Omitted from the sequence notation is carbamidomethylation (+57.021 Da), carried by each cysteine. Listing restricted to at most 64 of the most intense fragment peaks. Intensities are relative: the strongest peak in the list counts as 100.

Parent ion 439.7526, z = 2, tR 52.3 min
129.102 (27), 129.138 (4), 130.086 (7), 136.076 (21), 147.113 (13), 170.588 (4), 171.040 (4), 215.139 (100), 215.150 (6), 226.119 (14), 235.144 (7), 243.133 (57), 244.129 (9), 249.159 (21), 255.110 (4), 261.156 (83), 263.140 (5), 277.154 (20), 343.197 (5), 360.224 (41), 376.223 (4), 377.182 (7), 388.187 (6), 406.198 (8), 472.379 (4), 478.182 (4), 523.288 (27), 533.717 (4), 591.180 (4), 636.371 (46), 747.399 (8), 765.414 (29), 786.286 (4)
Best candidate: LELYVNK, confident, 99%
Chemical formula: C41H67N9O12; Calculated monoisotopic mass: 877.4909 Da; Matched intensity: 91%; Bond coverage: 6 of 6; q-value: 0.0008; Protein: ubiquitinyl hydrolase 1 (LOC113492721, A0A7E5VD15); Neutral mass: 877.491 Da
Annotation: 147.113: y1+ | 261.156: y2+ | 360.224: y3+ | 523.288: y4+ | 636.371: y5+ | 765.414: y6+ | 243.133: b2+ | 129.102: y1-H2O+ | 130.086: y1-NH3+ | 244.129: y2-NH3+ | 343.197: y3-NH3+ | 747.399: y6-H2O+ | 215.139: a2+ | 235.144: int YV-CO | 249.159: int LY-CO | 263.140: int YV | 277.154: int LY | 376.223: int LYV | 377.182: int YVN | 388.187: int ELY-H2O | 406.198: int ELY | 136.076: Y immonium

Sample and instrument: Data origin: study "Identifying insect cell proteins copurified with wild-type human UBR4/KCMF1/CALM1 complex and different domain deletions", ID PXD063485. The specimen is from Trichoplusia ni. The sample: strain: High Five cells; material: purified recombinant human UBR4/KCMF1/CALM1 complex with copurified insect proteins; extract: HisTrap affinity and size-exclusion purification. Enzyme used for proteolysis: trypsin. Acquired on Orbitrap Exploris 480 with HCD.